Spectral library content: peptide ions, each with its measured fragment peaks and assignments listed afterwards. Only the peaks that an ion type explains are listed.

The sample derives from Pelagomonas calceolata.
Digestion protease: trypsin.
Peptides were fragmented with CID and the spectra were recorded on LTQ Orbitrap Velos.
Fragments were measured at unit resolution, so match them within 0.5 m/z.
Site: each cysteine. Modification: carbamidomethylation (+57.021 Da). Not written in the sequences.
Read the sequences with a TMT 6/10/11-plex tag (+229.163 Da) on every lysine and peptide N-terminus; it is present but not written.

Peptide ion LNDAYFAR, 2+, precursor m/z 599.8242
175.08 4 y1
229.22 5 y2-NH3
315.25 4 a1
343.28 8 b1
376.26 7 y3-NH3
393.40 3 y3
457.30 7 b2
555.43 3 b3-NH3
572.39 100 b3
573.37 22 b3 M+1
626.44 2 b4-NH3
627.40 91 y5
628.38 32 y5 M+1
643.47 16 b4
644.60 7 b4 M+1
742.45 3 y6
806.50 26 b5
807.43 10 b5 M+1
839.42 2 y7-NH3
856.52 14 y7
857.44 6 y7 M+1
925.58 2 a6
953.58 12 b6
954.74 9 b6 M+1
1024.62 13 b7
1025.60 7 b7 M+1
Certainty: secure

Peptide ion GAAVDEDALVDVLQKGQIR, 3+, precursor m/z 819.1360
330.18 9 a2
358.21 10 b2
429.14 17 b3
473.21 11 y4
479.82 13 y6^2 or b8^2
528.37 19 b4
529.36 8 b4 M+1
585.93 100 b10^2
744.48 8 a6
772.42 12 b6
830.60 9 y5
842.60 13 y13^2
887.46 43 b7
888.50 24 b7 M+1
907.28 42 y14^2
958.57 37 y6 or b8
964.86 11 y15^2
992.19 11 b15^2
1020.79 10 b16^2
1071.65 27 y7 or b9
1084.95 16 b17^2 or y18^2
1141.07 12 b18^2
1170.74 13 y8 or b10
1285.76 40 y9 or b11
1384.93 11 y10
1385.84 7 y10 M+1
Certainty: secure

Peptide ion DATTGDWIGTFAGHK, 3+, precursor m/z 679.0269
285.86 10 y3^2
321.50 11 y4^2
376.29 58 y1
377.23 20 y1 M+1
394.81 14 y5^2
473.76 31 y7^2
489.04 29 b7^2
513.39 36 y2
545.66 14 b8^2
570.40 100 y3
571.40 27 y3 M+1
573.86 16 b9^2
623.40 29 y9^2 or y4-H2O
641.46 75 y4
642.46 17 y4 M+1
788.51 31 y5
789.47 18 y5 M+1
790.43 85 b6
791.43 25 b6 M+1
830.67 13 b14^2
946.59 45 y7
947.63 17 y7 M+1
976.68 44 b7
977.52 29 b7 M+1
1089.64 26 b8
1090.66 10 b8 M+1
1146.53 11 b9
Certainty: secure

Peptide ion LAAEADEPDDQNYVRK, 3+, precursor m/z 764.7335
315.25 6 a1
343.23 8 b1
376.27 10 y1
414.24 8 b2
515.38 8 y2-NH3
516.40 3 y2-NH3 M+1
518.99 100 y6^2
576.56 75 y7^2
614.41 26 b4
615.46 5 b4 M+1
634.07 5 y8^2
682.49 69 y9^2
685.51 6 b5
738.00 38 y10-H2O^2
800.49 62 b6
801.49 16 b6 M+1
840.20 12 y12^2
891.50 3 y5-NH3
901.47 3 a7
904.53 5 y13^2
929.54 29 b7
930.56 12 b7 M+1
1141.64 11 b9
1142.63 8 b9 M+1
1256.60 12 b10
1257.72 9 b10 M+1
Certainty: secure

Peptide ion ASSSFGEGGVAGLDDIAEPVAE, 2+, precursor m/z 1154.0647
397.22 2 y4-H2O
415.18 49 y4
416.21 5 y4 M+1
544.23 13 y5 or b4-H2O
615.27 7 y6
709.49 6 b5
895.40 7 b7
958.53 6 y9
981.47 4 a9
1071.55 5 y10
1108.56 26 b10
1109.44 9 b10 M+1
1179.49 22 b11
1180.59 10 b11 M+1
1199.59 12 y12
1200.60 7 y12 M+1
1236.53 2 b12
1349.71 14 b13
1350.90 9 b13 M+1
1412.70 4 y15
1413.85 3 y15 M+1
1464.79 4 b14
1465.82 4 b14 M+1
1579.78 6 b15
1692.78 17 b16
1693.80 17 b16 M+1
1763.82 24 b17
1764.83 19 b17 M+1
1874.87 2 b18-H2O
1892.84 100 b18
1893.84 92 b18 M+1
Certainty: secure

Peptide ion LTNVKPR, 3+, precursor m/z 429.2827
175.11 10 y1
255.11 15 y2-NH3
272.18 13 y2
343.30 8 b1
444.32 7 b2
472.44 16 y6^2
508.16 100 b5^2
556.32 20 b6^2
558.42 22 b3
559.32 5 b3 M+1
657.47 6 b4
Certainty: secure